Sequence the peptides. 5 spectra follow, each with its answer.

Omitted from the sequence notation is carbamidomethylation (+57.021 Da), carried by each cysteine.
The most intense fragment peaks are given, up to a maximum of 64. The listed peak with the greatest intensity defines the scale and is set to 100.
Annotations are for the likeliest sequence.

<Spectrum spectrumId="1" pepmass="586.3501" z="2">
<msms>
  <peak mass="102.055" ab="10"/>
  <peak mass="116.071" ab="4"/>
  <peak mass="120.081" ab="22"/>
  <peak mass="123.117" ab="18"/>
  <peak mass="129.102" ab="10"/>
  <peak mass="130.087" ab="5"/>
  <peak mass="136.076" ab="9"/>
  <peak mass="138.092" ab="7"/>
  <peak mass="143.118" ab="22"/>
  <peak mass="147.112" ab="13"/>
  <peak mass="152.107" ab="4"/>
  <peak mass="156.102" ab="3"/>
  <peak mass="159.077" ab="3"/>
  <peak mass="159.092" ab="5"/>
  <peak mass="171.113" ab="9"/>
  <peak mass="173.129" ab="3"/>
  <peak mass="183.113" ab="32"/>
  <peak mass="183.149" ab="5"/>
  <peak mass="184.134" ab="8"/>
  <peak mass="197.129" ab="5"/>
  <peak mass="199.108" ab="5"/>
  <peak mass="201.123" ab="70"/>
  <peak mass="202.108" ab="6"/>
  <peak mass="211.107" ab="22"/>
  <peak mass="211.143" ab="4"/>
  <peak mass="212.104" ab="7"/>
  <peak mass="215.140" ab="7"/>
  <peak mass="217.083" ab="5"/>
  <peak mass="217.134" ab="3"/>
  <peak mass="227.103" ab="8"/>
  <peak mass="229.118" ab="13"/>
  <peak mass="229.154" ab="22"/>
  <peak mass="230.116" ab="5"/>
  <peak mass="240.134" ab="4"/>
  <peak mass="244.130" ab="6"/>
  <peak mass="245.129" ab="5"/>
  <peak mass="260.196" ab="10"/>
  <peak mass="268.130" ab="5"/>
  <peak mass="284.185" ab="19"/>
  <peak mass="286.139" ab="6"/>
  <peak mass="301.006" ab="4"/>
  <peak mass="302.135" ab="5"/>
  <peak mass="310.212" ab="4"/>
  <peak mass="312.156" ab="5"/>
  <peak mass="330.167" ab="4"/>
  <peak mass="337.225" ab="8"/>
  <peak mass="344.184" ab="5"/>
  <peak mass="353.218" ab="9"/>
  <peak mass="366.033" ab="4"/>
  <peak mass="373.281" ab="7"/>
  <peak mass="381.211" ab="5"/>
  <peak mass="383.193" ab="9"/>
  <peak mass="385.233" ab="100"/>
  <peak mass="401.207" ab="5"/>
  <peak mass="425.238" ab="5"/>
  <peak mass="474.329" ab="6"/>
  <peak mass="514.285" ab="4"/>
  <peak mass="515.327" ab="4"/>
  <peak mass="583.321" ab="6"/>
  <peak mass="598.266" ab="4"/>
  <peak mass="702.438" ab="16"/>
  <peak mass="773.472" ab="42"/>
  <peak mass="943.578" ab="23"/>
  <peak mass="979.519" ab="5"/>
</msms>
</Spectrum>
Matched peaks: 147.112 [y1+], 260.196 [y2+], 373.281 [y3+], 474.329 [y4+], 702.438 [y6+], 773.472 [y7+], 943.578 [y9+], 229.118 [b2+], 286.139 [b3+], 129.102 [y1-H2O+], 130.087 [y1-NH3+], 211.107 [b2-H2O+], 268.130 [b3-H2O+], 381.211 [b4-H2O+], 102.055 [a1+], 201.123 [a2+], 312.156 [internal DLT-H2O], 330.167 [internal DLT]
Shortlist:
1) EVGLADLTLLK (99%)
Formula: C53H94N12O17
Monoisotopic mass: 1170.6860 Da
Error: -0.3 ppm
Matched intensity: 38%
Order not shown by the fragments: E1-V2, D6-L7

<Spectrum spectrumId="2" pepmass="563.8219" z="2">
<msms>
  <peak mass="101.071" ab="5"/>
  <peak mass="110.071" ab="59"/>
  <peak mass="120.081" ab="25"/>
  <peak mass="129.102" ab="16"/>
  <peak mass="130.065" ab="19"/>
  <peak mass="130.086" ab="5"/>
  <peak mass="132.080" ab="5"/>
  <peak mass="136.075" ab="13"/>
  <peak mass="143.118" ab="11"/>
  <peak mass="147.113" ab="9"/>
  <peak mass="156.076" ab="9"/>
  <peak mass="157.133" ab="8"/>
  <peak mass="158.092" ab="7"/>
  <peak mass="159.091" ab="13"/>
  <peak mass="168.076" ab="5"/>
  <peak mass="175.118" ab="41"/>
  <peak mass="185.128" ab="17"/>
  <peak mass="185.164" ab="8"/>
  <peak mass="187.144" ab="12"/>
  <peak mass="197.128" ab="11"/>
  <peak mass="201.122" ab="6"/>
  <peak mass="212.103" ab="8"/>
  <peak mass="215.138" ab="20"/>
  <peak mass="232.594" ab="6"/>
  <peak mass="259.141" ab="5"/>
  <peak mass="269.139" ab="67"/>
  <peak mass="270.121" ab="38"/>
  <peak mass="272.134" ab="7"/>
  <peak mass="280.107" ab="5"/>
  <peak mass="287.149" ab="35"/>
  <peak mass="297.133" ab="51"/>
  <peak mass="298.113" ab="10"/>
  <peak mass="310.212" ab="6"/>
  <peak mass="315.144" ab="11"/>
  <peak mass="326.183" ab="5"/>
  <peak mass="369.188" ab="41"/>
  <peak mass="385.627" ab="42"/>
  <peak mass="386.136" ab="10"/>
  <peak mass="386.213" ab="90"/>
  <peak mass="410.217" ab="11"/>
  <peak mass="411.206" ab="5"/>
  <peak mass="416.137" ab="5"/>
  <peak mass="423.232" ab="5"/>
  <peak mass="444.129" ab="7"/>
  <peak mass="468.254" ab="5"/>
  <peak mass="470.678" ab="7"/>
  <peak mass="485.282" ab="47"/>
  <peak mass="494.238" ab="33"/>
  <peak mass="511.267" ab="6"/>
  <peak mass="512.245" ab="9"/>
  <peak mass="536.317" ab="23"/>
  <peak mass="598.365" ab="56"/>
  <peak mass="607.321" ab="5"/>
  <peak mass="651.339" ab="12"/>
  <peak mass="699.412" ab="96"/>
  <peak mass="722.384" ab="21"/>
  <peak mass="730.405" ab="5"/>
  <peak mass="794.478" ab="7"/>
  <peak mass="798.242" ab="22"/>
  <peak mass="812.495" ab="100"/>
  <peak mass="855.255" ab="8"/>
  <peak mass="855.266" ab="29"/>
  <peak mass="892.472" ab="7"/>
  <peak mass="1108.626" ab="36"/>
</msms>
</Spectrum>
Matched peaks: 175.118 [y1+], 386.213 [y3+], 485.282 [y4+], 598.365 [y5+], 699.412 [y6+], 812.495 [y7+], 315.144 [b2+], 158.092 [y1-NH3+], 272.134 [y2-NH3+], 369.188 [y3-NH3+], 468.254 [y4-NH3+], 794.478 [y7-H2O+], 297.133 [b2-H2O+], 410.217 [b3-H2O+], 511.267 [b4-H2O+], 512.245 [b4-NH3+], 101.071 [a1+], 287.149 [a2+], 187.144 [internal LT-CO], 197.128 [internal VP], 212.103 [internal PN], 215.138 [internal LT], 310.212 [internal LVP], 159.091 [imm(W)]
Shortlist:
1) QWLTLVPNR (99%)
Formula: C52H83N15O13
Monoisotopic mass: 1125.6295 Da
Error: -0.2 ppm
Matched intensity: 52%
Order not shown by the fragments: Q1-W2, P7-N8

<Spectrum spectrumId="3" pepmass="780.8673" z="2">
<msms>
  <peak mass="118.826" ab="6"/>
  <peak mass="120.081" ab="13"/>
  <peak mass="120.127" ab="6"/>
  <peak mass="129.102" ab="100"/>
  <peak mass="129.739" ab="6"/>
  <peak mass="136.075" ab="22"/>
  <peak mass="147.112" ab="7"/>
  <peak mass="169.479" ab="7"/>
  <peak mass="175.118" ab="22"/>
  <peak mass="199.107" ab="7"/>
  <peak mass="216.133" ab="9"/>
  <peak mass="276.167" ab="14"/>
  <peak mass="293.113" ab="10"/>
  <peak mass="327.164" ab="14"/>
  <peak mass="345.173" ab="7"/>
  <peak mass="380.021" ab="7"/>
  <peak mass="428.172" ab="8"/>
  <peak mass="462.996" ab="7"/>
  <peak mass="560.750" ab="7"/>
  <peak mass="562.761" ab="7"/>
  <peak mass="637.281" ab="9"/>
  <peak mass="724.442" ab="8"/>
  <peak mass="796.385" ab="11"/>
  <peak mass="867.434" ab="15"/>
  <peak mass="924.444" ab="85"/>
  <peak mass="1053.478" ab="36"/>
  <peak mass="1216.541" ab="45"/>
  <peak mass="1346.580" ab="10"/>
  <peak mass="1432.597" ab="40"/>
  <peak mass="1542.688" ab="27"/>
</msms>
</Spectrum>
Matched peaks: 175.118 [y1+], 276.167 [y2+], 796.385 [y7+], 867.434 [y8+], 924.444 [y9+], 1053.478 [y10+], 1216.541 [y11+], 1432.597 [y13+], 216.133 [b2+], 345.173 [b3+], 637.281 [b5+], 199.107 [b2-NH3+], 327.164 [b3-H2O+], 293.113 [internal EY], 136.075 [imm(Y)]
Shortlist:
1) KSEYEGAGNSYVTR (99%)
Formula: C66H101N19O25
Monoisotopic mass: 1559.7216 Da
Error: -1.0 ppm
Matched intensity: 60%
Order not shown by the fragments: G8-V12

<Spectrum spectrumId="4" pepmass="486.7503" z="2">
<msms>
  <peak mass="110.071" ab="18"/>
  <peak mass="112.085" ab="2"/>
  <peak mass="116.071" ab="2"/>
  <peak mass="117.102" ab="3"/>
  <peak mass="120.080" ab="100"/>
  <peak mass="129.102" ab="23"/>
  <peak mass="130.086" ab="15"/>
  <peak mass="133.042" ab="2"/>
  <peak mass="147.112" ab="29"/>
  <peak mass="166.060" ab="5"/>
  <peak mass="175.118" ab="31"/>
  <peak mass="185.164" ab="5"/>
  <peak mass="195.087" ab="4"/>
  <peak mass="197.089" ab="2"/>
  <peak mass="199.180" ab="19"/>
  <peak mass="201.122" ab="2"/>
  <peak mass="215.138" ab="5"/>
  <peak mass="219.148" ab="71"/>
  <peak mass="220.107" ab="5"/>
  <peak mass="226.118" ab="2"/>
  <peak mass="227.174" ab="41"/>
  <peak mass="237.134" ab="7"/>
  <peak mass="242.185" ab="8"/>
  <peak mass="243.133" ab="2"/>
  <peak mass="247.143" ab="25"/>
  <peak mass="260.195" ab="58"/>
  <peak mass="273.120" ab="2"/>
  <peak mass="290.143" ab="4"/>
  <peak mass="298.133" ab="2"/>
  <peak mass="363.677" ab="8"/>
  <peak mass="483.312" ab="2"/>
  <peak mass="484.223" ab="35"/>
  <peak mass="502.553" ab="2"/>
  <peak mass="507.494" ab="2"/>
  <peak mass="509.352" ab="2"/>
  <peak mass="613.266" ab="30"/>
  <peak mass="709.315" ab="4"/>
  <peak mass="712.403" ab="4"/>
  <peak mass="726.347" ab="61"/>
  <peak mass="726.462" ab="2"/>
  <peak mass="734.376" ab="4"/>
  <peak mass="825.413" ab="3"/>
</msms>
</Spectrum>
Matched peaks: 175.118 [y1+], 290.143 [y2+], 484.223 [y4+], 613.266 [y5+], 726.347 [y6+], 363.677 [y6++], 825.413 [y7+], 247.143 [b2+], 273.120 [y2-NH3+], 298.133 [y5-H2O++], 709.315 [y6-NH3+], 219.148 [a2+], 195.087 [internal GH], 215.138 [internal LE-CO], 243.133 [internal LE], 110.071 [imm(H)], 112.085 [imm(R-NH3)], 120.080 [imm(F)]
Shortlist:
1) FVLEGHDR (99%)
Formula: C43H65N13O13
Monoisotopic mass: 971.4825 Da
Error: +3.7 ppm
Matched intensity: 62%
Order not shown by the fragments: G5-H6

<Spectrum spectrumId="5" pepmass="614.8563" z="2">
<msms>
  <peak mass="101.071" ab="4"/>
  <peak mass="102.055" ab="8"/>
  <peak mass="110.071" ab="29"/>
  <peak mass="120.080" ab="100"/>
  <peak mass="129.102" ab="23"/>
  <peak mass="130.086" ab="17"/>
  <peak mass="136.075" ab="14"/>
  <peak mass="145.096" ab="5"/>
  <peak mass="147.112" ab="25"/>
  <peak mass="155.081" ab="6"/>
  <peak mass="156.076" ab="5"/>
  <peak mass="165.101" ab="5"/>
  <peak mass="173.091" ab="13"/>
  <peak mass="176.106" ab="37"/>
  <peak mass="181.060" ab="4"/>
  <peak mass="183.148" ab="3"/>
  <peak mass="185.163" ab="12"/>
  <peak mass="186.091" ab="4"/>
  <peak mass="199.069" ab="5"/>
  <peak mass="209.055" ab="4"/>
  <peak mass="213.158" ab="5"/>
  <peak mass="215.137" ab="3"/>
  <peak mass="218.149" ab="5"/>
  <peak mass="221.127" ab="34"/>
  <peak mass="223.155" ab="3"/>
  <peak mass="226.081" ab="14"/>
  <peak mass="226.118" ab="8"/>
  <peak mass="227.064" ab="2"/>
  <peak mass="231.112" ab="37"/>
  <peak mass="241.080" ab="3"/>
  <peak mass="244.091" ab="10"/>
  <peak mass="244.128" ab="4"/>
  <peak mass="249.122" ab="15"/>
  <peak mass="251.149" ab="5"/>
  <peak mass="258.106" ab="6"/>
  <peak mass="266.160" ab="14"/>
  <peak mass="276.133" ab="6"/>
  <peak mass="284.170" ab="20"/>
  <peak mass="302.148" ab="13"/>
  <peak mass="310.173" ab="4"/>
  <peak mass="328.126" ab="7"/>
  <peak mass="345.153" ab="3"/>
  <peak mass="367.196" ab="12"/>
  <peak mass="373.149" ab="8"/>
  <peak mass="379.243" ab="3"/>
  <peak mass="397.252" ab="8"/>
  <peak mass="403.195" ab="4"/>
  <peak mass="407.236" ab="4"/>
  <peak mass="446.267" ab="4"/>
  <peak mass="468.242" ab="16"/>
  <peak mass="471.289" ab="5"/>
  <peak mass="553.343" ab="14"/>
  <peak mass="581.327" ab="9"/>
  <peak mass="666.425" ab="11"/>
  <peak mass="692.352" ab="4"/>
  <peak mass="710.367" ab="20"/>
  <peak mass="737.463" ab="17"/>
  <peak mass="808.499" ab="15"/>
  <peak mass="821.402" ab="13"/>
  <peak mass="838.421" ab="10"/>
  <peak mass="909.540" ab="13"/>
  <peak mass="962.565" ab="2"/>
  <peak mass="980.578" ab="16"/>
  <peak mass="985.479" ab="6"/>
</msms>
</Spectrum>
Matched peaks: 147.112 [y1+], 284.170 [y2+], 397.252 [y3+], 553.343 [y5+], 666.425 [y6+], 737.463 [y7+], 808.499 [y8+], 909.540 [y9+], 980.578 [y10+], 249.122 [b2+], 129.102 [y1-H2O+], 130.086 [y1-NH3+], 266.160 [y2-H2O+], 379.243 [y3-H2O+], 446.267 [y9-H2O++], 962.565 [y10-H2O+], 231.112 [b2-H2O+], 302.148 [b3-H2O+], 403.195 [b4-H2O+], 221.127 [a2+], 145.096 [internal TA-CO], 155.081 [internal TA-H2O], 173.091 [internal TA], 185.163 [internal VI-CO], 213.158 [internal VI], 223.155 [internal IH-CO], 226.118 [internal ATA-H2O], 244.128 [internal ATA], 251.149 [internal IH], 407.236 [internal GVIH], 110.071 [imm(H)], 120.080 [imm(F)]
Shortlist:
1) FTATAALGVIHK (99%)
Formula: C57H93N15O15
Monoisotopic mass: 1227.6976 Da
Error: +0.4 ppm
Matched intensity: 66%
Order not shown by the fragments: F1-T2, G8-V9

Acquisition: The sample was sourced from Saccharomycopsis capsularis. The protease used was trypsin. Instrument used: Q Exactive. Charge deconvolution was applied to those fragments whose charge was readable.